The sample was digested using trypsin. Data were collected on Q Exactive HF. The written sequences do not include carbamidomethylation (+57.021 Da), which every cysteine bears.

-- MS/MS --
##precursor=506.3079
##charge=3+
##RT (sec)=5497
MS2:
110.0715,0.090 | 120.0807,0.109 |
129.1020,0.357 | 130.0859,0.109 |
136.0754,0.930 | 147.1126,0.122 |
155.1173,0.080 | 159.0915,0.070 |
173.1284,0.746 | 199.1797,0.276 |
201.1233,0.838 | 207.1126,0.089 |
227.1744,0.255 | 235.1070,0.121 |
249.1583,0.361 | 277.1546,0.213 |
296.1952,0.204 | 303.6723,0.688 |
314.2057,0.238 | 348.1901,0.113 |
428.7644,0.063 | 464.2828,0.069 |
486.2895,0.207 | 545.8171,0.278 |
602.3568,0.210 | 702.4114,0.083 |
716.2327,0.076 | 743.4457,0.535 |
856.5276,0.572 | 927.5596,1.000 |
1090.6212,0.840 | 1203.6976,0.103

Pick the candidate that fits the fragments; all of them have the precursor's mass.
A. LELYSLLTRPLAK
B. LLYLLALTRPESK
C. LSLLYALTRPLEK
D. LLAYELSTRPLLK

Choose C, LSLLYALTRPLEK. Matches (b and y ions) = 2 for A, 3 for B, 14 for C and 3 for D.

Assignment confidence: 0.99
Labelled peaks: y8 at 927.56, Imm-Y at 136.08, y9 at 1090.62, b2 at 201.12, a2 at 173.13, y7 at 856.53, y6 at 743.45, internal LY-CO at 249.16, y1-H2O at 129.10, y9^2+ at 545.82, internal LL-CO at 199.18, internal LL at 227.17, b3 at 314.21, internal LY at 277.15, y10^2+ at 602.36, y4 at 486.29, b3-H2O at 296.20, y1 at 147.11, internal YA at 235.11, internal LYA at 348.19, y1-NH3 at 130.09, y10 at 1203.70, internal YA-CO at 207.11, y12^2+ at 702.41, y8^2+ at 464.28, y7^2+ at 428.76